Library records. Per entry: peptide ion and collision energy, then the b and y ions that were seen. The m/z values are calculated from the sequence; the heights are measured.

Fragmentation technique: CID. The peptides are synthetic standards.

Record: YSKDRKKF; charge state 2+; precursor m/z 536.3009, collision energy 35
166.09 20 y1
251.10 10 b2
294.18 90 y2
325.67 20 b5(2+)
411.25 120 y6(2+)
422.28 20 y3
453.76 999 b7(2+)
454.77 80 y7(2+)
494.22 140 b4
578.38 200 y4
693.40 50 y5
778.42 210 b6
821.50 30 y6
908.53 30 y7

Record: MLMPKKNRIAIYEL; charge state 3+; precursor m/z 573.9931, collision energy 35
245.13 30 b2
424.21 30 y3
473.23 10 b4
537.29 10 y4
556.83 70 b9(2+)
592.34 20 b10(2+)
608.33 40 y5
648.89 130 b11(2+)
672.90 190 y11(2+)
729.41 120 b6
730.42 310 b12(2+)
738.42 180 y12(2+)
794.94 999 b13(2+)

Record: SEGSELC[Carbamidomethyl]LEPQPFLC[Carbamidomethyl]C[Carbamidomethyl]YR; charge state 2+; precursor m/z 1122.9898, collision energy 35
498.21 20 y3
603.26 20 b6
658.24 90 y4
763.29 20 b7
771.33 70 y5
876.38 30 b8
918.40 10 y6
1005.42 150 b9
1015.45 360 y7
1143.51 20 y8
1230.53 110 b11
1240.56 999 y9
1369.60 290 y10
1474.65 30 b13
1482.69 100 y11
1587.74 50 b14
1642.72 110 y12
1747.77 20 b15
1755.80 30 y13

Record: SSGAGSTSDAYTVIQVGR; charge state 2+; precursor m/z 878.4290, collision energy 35
303.13 20 b4
331.21 140 y3
360.15 20 b5
447.18 20 b6
459.27 599 y4
548.23 20 b7
561.30 10 y10(2+)
572.35 999 y5
635.26 20 b8
671.42 380 y6
698.86 20 y13(2+)
727.37 40 y14(2+)
750.29 140 b9
762.89 60 y15(2+)
772.47 859 y7
821.33 90 b10
834.91 30 y17(2+)
935.53 619 y8
984.39 160 b11
1006.57 370 y9
1085.44 70 b12
1121.59 350 y10
1184.51 200 b13
1208.63 480 y11
1297.59 240 b14
1309.67 340 y12
1396.71 140 y13
1425.65 90 b15
1453.73 160 y14
1524.77 210 y15
1581.79 30 y16

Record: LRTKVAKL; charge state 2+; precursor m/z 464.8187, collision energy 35
260.20 40 y2
270.19 20 b2
331.23 30 y3
399.27 999 b7(2+)
408.28 230 y7(2+)
499.34 30 b4
598.40 60 b5
659.45 20 y6
669.44 160 b6

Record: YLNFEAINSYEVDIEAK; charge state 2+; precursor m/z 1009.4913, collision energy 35
347.19 73 y3
391.20 54 b3
460.28 73 y4
527.26 18 y9(2+)
538.27 73 b4
575.30 218 y5
640.82 18 y11(2+)
667.31 109 b5
674.37 145 y6
676.34 36 y12(2+)
738.35 200 b6
740.86 36 y13(2+)
803.41 436 y7
814.40 54 y14(2+)
851.43 164 b7
871.42 91 y15(2+)
927.96 73 y16(2+)
965.47 218 b8
966.48 291 y8
1052.50 109 b9
1053.51 381 y9
1167.55 999 y10
1215.57 127 b10
1280.64 490 y11
1344.61 91 b11
1351.67 472 y12
1443.68 164 b12
1480.72 363 y13
1558.71 73 b13
1627.79 109 y14
1671.79 91 b14
1800.83 36 b15
1871.87 54 b16

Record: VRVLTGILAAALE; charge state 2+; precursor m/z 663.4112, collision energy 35
256.18 30 b2
261.14 190 y2
313.70 10 b6(2+)
332.18 90 y3
355.25 10 b3
403.22 80 y4
426.79 20 b8(2+)
462.31 80 b9(2+)
468.33 70 b4
474.26 70 y5
497.82 280 b10(2+)
533.34 999 b11(2+)
569.38 60 b5
587.34 150 y6
589.88 989 b12(2+)
613.88 10 y12(2+)
626.40 10 b6
739.48 260 b7
757.45 30 y8
852.57 240 b8
858.49 40 y9
923.60 260 b9
971.58 10 y10
994.64 380 b10
1065.68 719 b11
1070.65 20 y11
1178.76 40 b12

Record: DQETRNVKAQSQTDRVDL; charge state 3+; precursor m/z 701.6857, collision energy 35
244.09 114 b2
247.13 57 y2
315.65 57 b5(2+)
372.67 57 b6(2+)
373.14 57 b3
422.20 57 b7(2+)
423.72 57 y7(2+)
467.24 57 y8(2+)
474.18 114 b4
486.25 86 b8(2+)
502.30 342 y4
521.77 514 b9(2+)
531.26 171 y9(2+)
566.78 114 y10(2+)
585.80 228 b10(2+)
617.33 285 y5
629.31 228 b11(2+)
630.28 200 b5
680.36 571 y12(2+)
693.34 999 b12(2+)
718.37 400 y6
737.39 57 y13(2+)
743.87 114 b13(2+)
744.33 171 b6
801.38 285 b14(2+)
815.44 228 y14(2+)
843.40 685 b7
846.43 228 y7
865.96 200 y15(2+)
879.43 86 b15(2+)
928.96 114 b16(2+)
930.48 314 y16(2+)
933.46 828 y8
971.49 342 b8
986.48 143 b17(2+)
1042.53 57 b9
1061.52 285 y9
1132.56 342 y10

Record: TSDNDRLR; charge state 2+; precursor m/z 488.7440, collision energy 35
175.12 110 y1
189.09 30 b2
280.17 20 y4(2+)
288.20 120 y2
304.11 10 b3
337.19 999 y5(2+)
345.15 30 b6(2+)
394.70 160 y6(2+)
418.16 10 b4
438.22 60 y7(2+)
444.30 300 y3
533.18 110 b5
689.28 60 b6
802.37 80 b7

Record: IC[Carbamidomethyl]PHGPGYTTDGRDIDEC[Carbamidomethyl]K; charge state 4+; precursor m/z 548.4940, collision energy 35
274.12 100 b2
307.14 50 y2
436.19 30 y3
437.19 20 y11(3+)
441.70 10 b8(2+)
496.73 480 y8(2+)
508.23 30 b4
510.56 20 y13(3+)
561.91 50 y15(3+)
565.26 10 b5
585.93 30 b16(3+)
600.26 70 b11(2+)
604.76 70 y10(2+)
607.60 190 y16(3+)
628.94 70 b17(3+)
639.95 999 y17(3+)
655.29 70 y11(2+)
693.29 210 y18(3+)
736.82 30 y12(2+)
765.33 40 y13(2+)
813.86 30 y14(2+)
842.37 90 y15(2+)
882.39 10 b8